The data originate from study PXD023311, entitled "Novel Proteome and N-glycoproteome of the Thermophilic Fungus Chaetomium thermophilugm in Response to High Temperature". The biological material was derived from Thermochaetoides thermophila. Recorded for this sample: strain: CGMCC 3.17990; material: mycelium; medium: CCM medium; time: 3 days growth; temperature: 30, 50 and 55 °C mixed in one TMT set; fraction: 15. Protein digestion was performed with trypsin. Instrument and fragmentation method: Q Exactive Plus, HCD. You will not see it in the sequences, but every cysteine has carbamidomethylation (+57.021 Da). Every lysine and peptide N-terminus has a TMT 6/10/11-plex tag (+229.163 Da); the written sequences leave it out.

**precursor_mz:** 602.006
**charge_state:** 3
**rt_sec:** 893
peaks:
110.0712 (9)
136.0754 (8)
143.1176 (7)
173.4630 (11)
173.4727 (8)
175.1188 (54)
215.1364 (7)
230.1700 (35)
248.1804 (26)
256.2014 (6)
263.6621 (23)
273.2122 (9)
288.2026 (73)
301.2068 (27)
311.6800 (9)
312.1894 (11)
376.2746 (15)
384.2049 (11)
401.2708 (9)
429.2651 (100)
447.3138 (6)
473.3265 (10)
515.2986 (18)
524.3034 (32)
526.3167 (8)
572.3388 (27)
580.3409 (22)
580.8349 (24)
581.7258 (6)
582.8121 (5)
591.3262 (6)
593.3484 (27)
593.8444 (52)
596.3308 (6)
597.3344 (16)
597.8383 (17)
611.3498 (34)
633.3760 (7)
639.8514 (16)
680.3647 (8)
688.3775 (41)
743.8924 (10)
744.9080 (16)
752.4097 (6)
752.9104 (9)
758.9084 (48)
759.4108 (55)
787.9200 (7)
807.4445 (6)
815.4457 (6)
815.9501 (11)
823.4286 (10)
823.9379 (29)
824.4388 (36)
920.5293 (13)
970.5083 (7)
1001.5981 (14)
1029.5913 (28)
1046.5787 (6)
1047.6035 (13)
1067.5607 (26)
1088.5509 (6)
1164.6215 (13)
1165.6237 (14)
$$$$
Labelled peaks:
- immonium Y, 136.0754
- y1, 175.1188
- whole tag, 230.1700
- a1, 273.2122
- y2, 288.2026
- b1, 301.2068
- a2, 401.2708
- b2, 429.2651
- b3, 526.3167
- y10-NH3 2+, 582.8121
- y10 2+, 591.3262
- precursor-NH3 3+, 596.3308
- b9 2+, 597.3344
- b9 2+ iso1, 597.8383
- y5, 611.3498
- y11 2+, 639.8514
- y12 2+, 688.3775
- y13-NH3 2+, 743.8924
- y13 2+, 752.4097
- y13 2+ iso1, 752.9104
- b12 2+, 758.9084
- b12 2+ iso1, 759.4108
- y7-NH3, 807.4445
- b13 2+, 815.4457
- b13 2+ iso1, 815.9501
- y8-NH3, 970.5083
- y9-NH3, 1067.5607
- y10-NH3, 1164.6215
- y10-NH3 iso1, 1165.6237
Likeliest peptide: AQPPPPYGRPPELR - 99%
Modifications: only the fixed ones | Molecular formula: C80[13C]4H131N22[15N]O21 | Calculated monoisotopic mass: 1802.9994 Da | Matched intensity: 55% | Bonds covered: 7 of 13 | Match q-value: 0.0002 | Neutral mass: 1802.996 Da | Order not fixed by the main ion series: P5-R9, P10-E12